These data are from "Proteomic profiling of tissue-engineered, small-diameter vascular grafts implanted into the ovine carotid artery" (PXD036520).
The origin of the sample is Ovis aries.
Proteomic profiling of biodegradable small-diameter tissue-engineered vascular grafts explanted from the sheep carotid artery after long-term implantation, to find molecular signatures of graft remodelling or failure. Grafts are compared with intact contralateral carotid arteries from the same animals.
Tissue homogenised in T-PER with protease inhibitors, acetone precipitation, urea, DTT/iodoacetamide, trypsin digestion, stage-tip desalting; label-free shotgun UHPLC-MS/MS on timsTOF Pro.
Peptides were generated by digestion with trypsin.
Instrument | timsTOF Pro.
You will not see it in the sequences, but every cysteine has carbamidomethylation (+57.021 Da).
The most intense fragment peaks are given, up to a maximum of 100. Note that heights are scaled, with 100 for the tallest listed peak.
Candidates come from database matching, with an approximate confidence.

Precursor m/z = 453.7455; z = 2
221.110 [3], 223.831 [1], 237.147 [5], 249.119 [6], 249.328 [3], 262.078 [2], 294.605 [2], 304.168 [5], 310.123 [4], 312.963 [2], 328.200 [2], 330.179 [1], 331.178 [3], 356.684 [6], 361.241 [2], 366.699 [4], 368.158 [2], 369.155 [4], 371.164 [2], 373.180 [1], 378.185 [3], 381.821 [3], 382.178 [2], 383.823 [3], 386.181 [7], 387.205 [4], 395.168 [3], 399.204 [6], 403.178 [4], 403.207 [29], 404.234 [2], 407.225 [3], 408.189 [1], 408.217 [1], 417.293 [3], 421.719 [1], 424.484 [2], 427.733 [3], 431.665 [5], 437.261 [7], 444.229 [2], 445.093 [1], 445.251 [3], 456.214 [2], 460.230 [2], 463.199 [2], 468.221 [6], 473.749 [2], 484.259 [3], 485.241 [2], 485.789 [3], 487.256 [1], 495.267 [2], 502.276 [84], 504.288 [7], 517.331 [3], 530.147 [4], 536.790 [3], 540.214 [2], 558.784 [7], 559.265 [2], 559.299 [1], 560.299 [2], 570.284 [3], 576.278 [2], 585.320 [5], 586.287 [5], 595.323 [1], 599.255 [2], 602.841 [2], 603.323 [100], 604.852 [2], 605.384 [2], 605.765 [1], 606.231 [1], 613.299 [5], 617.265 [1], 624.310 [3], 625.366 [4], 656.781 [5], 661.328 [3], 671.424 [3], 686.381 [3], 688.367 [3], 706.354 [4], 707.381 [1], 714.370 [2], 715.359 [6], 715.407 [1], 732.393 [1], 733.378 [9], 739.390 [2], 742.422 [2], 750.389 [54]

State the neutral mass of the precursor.
Using (m/z − 1.00728) × 2, the mass is 905.476 Da.

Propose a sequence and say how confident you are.
GVFTVNNR
Confidence in the match: almost certain, 98%

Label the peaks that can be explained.
b3 (304.168); y6-H2O^2 (366.699); y3-NH3 (386.181); b4-H2O (387.205); y3 (403.207); y4 (502.276); b5 (504.288); y5-H2O (585.320); y5 (603.323); y6 (750.389)